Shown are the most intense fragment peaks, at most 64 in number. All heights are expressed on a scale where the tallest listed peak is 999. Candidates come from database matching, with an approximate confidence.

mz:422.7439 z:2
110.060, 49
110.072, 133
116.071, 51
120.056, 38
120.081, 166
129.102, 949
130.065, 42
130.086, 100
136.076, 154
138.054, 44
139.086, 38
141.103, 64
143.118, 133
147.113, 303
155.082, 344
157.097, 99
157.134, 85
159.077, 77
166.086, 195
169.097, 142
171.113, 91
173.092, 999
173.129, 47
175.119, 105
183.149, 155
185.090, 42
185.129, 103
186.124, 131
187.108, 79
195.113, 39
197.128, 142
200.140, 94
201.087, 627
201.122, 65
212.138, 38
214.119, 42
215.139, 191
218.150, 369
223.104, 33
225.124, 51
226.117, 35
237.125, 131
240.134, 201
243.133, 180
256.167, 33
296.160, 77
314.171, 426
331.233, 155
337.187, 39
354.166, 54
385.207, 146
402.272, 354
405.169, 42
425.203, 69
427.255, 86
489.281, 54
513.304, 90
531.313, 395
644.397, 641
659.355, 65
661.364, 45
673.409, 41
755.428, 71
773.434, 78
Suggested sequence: AEIEALAK
Conf.: 99%
Modified residues: none | Calculated mass: 843.4702 Da | Mass error: +3.6 ppm | Intensity explained: 66% | Bonds covered: 7 of 7 | Neutral mass: 843.473 Da | Order taken from the database: none
Peak assignments: 147.11 y1+ | 218.15 y2+ | 331.23 y3+ | 402.27 y4+ | 531.31 y5+ | 644.40 y6+ | 773.43 y7+ | 201.09 b2+ | 314.17 b3+ | 129.10 y1-H2O+ | 130.09 y1-NH3+ | 200.14 y2-H2O+ | 201.12 y2-NH3+ | 513.30 y5-H2O+ | 755.43 y7-H2O+ | 296.16 b3-H2O+ | 425.20 b4-H2O+ | 173.09 a2+ | 157.13 internal AL-CO | 185.13 internal AL | 215.14 internal EI-CO | 225.12 internal EI-H2O | 243.13 internal EI | 256.17 internal ALA | 385.21 internal EALA | 427.26 internal IEAL

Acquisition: The protease here was trypsin. The instrument was Q Exactive, and the fragmentation method was HCD.